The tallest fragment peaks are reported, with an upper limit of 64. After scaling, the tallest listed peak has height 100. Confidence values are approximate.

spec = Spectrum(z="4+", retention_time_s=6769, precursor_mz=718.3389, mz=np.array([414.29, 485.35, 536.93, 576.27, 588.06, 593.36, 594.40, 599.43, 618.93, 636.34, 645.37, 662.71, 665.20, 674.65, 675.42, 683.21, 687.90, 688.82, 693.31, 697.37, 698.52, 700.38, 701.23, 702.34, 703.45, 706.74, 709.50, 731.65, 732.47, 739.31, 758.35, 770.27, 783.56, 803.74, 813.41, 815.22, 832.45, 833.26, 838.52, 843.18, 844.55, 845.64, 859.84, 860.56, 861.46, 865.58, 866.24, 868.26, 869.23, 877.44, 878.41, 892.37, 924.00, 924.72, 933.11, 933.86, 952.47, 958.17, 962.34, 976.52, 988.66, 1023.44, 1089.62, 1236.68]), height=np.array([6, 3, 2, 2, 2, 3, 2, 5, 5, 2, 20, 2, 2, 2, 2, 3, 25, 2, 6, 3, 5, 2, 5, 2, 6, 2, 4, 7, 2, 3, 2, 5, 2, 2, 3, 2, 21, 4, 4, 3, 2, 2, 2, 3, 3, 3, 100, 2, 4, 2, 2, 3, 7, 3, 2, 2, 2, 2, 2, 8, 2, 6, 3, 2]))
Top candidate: TC(pam)TGEDAEKEEEEYLDILGNGSLKR
P(correct): 0.65
Not ruled out: none close
Ions assigned:
ion	m/z
y4-H2O+	485.35
b12++	697.37
y22+++	832.45
y23+++	866.24

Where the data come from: The specimen is from Magallana gigas. Experimental condition: material: gill mitochondria; extract: phosphoprotein-enriched mitochondrial proteins. Digest: trypsin. Fragmentation by CID. Fragment masses are of low resolution, good to about 0.5 m/z.